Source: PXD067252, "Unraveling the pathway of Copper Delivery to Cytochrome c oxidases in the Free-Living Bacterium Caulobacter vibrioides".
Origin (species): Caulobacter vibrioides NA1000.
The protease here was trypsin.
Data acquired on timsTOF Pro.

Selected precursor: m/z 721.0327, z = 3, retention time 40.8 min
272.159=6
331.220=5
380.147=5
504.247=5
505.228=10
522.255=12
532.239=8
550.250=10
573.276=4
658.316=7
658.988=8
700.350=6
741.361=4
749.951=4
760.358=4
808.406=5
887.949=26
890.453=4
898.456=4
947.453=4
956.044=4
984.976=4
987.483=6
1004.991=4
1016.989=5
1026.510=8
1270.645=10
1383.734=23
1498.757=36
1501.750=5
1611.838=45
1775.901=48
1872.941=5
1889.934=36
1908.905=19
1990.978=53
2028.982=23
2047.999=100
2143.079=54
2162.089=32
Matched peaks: y16 at 2047.999 | y15 at 1990.978 | y12 at 1611.838 | y14 at 1889.934 | y11 at 1498.757 | y13^2 at 887.949 | y10 at 1383.734 | a5 at 522.255 | b5 at 550.250 | y9 at 1270.645 | b5-H2O at 532.239 | b3 at 272.159 | y15-NH3^2 at 987.483 | int. TDY at 380.147 | y2 at 331.220 | y11-NH3^2 at 741.361 | b16-H2O^2 at 984.976 | b7-H2O at 760.358
Sequence: LGTDYLDLYQLHWPDRR
Posterior probability: 99%
Modified residues: none
Calculated monoisotopic mass: 2160.0752 Da
Precursor error: +0.5 ppm
Explained intensity: 60%
Bonds covered: 9 of 16
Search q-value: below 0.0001
Protein: Tas protein (CCNA_03777, A0A0H3CEA3)
Location: 126-142
Species: Caulobacter vibrioides
Neutral mass: 2160.076 Da
Order not fixed by the main ion series: Y9-D15